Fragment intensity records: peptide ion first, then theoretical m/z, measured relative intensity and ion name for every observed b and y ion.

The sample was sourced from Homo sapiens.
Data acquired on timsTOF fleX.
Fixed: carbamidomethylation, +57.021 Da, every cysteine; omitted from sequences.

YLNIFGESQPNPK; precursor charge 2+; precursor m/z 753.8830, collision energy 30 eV
358.208	36	y3
391.198	66	b3
455.261	40	y4
504.282	28	b4
583.320	18	y5
651.350	32	b5
670.352	100	y6
708.372	41	b6
799.394	11	y7
837.414	6	b7
856.416	68	y8
924.446	8	b8
1003.484	87	y9
1052.505	45	b9
1116.568	65	y10
1230.611	54	y11
1263.600	12	b11

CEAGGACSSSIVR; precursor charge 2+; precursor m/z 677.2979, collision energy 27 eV
361.118	53	b3
474.303	100	y4
648.367	85	y6
808.398	74	y7
936.457	25	y9
993.478	56	y10
1064.515	33	y11

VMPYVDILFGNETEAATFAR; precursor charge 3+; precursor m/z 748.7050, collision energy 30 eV
494.272	23	y4
565.309	54	y5
590.301	47	b5
636.346	24	y6
657.310	77	y12^2
705.328	70	b6
713.852	58	y13^2
765.389	100	y7
770.394	8	y14^2
818.412	56	b7
866.437	17	y8
995.479	7	y9
1007.499	59	y18^2
1078.564	44	b9
1135.586	41	b10
1166.544	56	y11

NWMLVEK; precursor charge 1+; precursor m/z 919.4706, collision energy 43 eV
301.130	59	b2
432.170	72	b3
488.308	10	y4
545.254	97	b4
619.348	56	y5
644.323	100	b5
773.365	69	b6
805.428	40	y6

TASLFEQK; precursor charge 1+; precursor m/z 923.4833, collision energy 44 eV
373.208	74	b4
404.214	63	y3
520.277	53	b5
551.282	95	y4
649.319	100	b6
751.398	29	y6

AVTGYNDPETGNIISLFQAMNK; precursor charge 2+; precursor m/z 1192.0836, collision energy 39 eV
392.196	61	y3
591.292	86	y5
721.315	65	b7
738.360	100	y6
938.476	72	y8
947.411	60	b9
1051.560	74	y9
1445.691	79	b14
1532.723	96	b15
1645.807	14	b16

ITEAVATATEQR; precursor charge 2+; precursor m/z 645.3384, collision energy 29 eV
344.182	56	b3
415.219	56	b4
514.287	64	b5
585.324	50	b6
686.372	9	b7
705.353	56	y6
757.409	61	b8
776.390	50	y7
875.458	39	y8
946.495	100	y9
1075.538	40	y10

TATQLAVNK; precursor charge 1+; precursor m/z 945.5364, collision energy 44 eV
360.224	72	y3
402.198	26	b4
431.261	36	y4
515.282	100	b5
544.345	44	y5
586.320	59	b6
685.388	55	b7
773.452	8	y7
799.431	26	b8